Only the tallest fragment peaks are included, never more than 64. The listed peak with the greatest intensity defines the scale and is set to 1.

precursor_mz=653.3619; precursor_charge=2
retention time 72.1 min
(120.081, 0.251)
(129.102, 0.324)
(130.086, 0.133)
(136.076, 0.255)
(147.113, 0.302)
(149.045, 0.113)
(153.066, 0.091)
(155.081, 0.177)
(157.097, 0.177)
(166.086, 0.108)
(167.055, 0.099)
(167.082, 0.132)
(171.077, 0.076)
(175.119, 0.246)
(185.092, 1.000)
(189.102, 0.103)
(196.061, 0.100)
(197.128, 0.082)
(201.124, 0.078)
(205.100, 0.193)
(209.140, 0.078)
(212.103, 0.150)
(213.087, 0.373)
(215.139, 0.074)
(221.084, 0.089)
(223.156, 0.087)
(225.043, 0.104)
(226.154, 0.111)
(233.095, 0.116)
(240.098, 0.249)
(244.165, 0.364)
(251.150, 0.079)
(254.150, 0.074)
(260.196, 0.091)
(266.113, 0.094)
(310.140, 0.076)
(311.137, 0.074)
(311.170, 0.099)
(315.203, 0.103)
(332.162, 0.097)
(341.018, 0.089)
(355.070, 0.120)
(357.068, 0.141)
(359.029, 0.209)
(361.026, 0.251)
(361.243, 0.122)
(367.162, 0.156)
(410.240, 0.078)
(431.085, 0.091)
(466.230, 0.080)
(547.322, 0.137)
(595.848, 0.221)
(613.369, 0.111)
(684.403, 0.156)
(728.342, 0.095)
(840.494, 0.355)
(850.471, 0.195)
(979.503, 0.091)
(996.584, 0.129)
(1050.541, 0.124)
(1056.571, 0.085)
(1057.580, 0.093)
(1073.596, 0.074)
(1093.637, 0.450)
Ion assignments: y1 = 147.11, y2 = 244.17, y3 = 315.20, y7 = 613.37, y8 = 684.40, y10 = 840.49, y12 = 996.58, y13 = 1093.64, y13^2 = 547.32, y14^2 = 595.85, b2 = 213.09, b3 = 310.14, b4 = 367.16, b5 = 466.23, y1-H2O = 129.10, y1-NH3 = 130.09, y2-H2O = 226.15, a2 = 185.09, PG internal = 155.08, GV internal = 157.10, PGV internal = 254.15, PGVG internal = 311.17, PGVGV internal = 410.24
Assignment: DPPGVGVAGVAAAPK
Match confidence: 99%
Runners-up: none in contention
Modifications: none
Molecular formula: C58H96N16O18
Mass error: +0.3 ppm
Matched intensity: 50%
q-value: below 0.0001
Organism: Homo sapiens

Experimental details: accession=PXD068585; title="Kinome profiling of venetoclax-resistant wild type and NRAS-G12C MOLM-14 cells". The sample under study is from Homo sapiens. The sample: strain: MOLM-14; material: cells; genotype: NRAS G12C; extract: multiplexed kinase inhibitor bead enrichment. The digesting enzyme was trypsin. For these measurements the instrument was Q Exactive HF and fragmentation was done by HCD.